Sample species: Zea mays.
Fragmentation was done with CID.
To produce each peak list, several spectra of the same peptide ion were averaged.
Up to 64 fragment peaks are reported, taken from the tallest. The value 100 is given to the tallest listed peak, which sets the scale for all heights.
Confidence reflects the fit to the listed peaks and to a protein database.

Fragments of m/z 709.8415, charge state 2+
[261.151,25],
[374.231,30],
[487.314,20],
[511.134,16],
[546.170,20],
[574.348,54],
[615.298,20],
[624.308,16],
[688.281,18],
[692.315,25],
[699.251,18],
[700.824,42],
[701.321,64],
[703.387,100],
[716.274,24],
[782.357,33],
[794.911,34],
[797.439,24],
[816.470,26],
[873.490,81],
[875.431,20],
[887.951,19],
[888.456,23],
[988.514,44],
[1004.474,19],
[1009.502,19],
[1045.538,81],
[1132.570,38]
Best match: GDNSGDGIESLINK - 0.99
PTMs: none
Monoisotopic mass: 1417.6685 Da
Share of listed intensity explained: 74%
Order taken from the database: G1-N3, N13-K14
Ions assigned: 261.151 [y2]; 374.231 [y3]; 487.314 [y4]; 574.348 [y5]; 703.387 [y6]; 816.470 [y7]; 873.490 [y8]; 988.514 [y9]; 1045.538 [y10]; 1132.570 [y11]; 546.170 [b6]; 716.274 [b8]; 615.298 [y12-NH3^2+]; 699.251 [b8-NH3]; 688.281 [a8]; 700.824 [precursor-H2O^2+]; 701.321 [precursor-NH3^2+]